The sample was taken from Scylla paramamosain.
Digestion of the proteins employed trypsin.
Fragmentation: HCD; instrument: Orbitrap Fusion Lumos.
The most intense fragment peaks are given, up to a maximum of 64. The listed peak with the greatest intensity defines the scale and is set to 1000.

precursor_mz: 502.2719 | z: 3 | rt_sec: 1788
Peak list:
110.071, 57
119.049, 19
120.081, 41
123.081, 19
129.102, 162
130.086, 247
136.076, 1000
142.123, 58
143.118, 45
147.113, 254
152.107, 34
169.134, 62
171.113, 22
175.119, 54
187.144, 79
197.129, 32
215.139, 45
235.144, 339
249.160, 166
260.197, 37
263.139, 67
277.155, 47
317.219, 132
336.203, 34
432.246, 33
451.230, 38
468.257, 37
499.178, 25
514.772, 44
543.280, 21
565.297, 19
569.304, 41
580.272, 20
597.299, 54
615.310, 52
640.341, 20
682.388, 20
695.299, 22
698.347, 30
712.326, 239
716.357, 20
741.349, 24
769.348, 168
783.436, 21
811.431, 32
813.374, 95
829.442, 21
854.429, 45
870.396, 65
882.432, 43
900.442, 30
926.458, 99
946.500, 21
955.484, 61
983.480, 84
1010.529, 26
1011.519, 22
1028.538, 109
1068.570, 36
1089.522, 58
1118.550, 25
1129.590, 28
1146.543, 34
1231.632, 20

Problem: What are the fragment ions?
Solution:
- 136.08: imm(Y)
- 235.14: a2
- 147.11: y1
- 130.09: y1-17
- 712.33: int. PVRDEN(deam)
- 249.16: int. YL-28
- 129.10: y1-18
- 317.22: y3
- 1028.54: y9
- 187.14: int. LT-28
- 263.14: b2
- 169.13: int. PV-28
- 597.30: int. PVRDE
- 277.16: int. YL
- 143.12: int. GI-28
- 215.14: int. LT
- 514.77: y9^2
- 468.26: int. PVRD
- 260.20: y2
- 432.25: y4
- 197.13: int. PV
- 1129.59: y10
- 1010.53: y9-18
- 171.11: int. GI
- 1011.52: y9-17
- 543.28: y5-18
- 565.30: y10^2

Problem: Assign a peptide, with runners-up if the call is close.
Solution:
1. VYLTPVRDEN(deam)GIK	firm

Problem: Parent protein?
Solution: Hemocyanin subunit 3 (A0A0U1ZX76), residues 498 to 510 (shared; other genes: 1).

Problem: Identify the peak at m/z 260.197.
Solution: m/z 260.197, ion y2, the last 2 residues (IK), charge 1+.

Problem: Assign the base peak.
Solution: That peak, m/z 136.076, is imm(Y): the immonium ion of tyrosine.

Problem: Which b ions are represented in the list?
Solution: b2.